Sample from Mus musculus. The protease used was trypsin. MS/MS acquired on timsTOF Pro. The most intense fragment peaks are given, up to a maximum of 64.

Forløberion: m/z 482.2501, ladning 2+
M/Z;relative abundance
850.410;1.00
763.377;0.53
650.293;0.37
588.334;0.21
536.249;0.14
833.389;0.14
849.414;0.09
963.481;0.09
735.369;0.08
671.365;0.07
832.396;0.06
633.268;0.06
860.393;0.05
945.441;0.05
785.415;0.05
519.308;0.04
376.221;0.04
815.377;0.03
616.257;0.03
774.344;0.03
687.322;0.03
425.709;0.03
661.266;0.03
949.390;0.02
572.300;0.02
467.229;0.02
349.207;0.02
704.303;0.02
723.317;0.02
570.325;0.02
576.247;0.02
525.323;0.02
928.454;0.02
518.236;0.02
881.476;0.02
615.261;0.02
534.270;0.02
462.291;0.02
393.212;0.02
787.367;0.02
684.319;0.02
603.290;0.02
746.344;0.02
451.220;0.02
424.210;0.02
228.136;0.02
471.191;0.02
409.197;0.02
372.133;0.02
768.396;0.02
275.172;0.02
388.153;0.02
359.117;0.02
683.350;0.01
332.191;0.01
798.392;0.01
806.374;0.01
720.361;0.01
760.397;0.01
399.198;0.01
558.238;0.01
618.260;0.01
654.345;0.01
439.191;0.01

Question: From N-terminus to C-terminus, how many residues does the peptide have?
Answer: The peptide is 8 residues long.

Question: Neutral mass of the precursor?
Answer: The m/z less the proton mass (1.00728), all multiplied by 2, is 962.486 Da.

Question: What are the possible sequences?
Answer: ISLNC(+57.02)TQK [high, 99%]

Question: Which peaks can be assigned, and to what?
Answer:
internal LN: 228.136
y2: 275.172
y3: 376.221
y7 2+: 425.709
y4-H2O: 518.236
y4: 536.249
y5-NH3: 633.268
y5: 650.293
y6-NH3: 746.344
y6: 763.377
y7-H2O: 832.396
y7-NH3: 833.389
y7: 850.410

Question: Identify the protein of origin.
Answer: NIF3-like protein 1 (Nif3l1, Q9EQ80), residues 208 to 215 (not unique: other genes encoding it, 1).

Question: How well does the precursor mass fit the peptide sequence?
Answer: Calculated m/z 482.2500 implies an error of +0.1 ppm.

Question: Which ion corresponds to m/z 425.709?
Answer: The ion y7 2+ gives the peak at m/z 425.709; it corresponds to the last 7 residues (SLNCTQK), charge 2+.